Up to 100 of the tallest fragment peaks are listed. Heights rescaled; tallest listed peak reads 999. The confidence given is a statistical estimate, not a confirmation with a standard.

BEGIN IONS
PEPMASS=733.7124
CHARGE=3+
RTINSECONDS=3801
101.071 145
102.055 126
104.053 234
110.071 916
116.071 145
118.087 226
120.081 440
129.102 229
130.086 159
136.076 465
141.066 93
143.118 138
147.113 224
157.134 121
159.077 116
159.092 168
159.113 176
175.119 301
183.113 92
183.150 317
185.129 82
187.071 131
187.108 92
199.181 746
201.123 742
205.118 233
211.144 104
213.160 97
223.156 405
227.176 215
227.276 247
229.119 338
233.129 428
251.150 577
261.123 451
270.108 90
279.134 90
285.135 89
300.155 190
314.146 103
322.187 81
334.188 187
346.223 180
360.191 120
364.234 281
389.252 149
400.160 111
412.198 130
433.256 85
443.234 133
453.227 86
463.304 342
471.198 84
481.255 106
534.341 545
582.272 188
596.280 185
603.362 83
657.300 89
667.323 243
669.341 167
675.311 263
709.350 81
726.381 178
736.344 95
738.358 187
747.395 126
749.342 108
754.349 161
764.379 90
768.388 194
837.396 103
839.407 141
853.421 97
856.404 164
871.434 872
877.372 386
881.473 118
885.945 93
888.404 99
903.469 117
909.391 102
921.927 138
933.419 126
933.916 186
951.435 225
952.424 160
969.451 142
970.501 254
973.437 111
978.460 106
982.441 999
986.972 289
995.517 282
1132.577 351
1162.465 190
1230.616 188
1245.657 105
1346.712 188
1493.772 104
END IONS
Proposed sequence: ILSDNYFTLHNITYDLTR, probability 99%
Elemental formula: C100H151N25O31
Calculated monoisotopic mass: 2198.1008 Da
Precursor mass error: +6.6 ppm
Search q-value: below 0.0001
Measured neutral mass: 2198.115 Da
Ion assignments: immonium H at 110.071, immonium F at 120.081, immonium Y at 136.076, y1+ at 175.119, a2+ at 199.181, b2+ at 227.176, y3+ at 389.252, y12++ at 747.395, y6+ at 768.388, y7+ at 881.473, y14++ at 885.945, y16-NH3++ at 978.460, y16++ at 986.972, y8+ at 995.517, y9+ at 1132.577, y10+ at 1245.657, y11+ at 1346.712, y12+ at 1493.772

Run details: Proteins were proteolysed with trypsin. These are HCD spectra.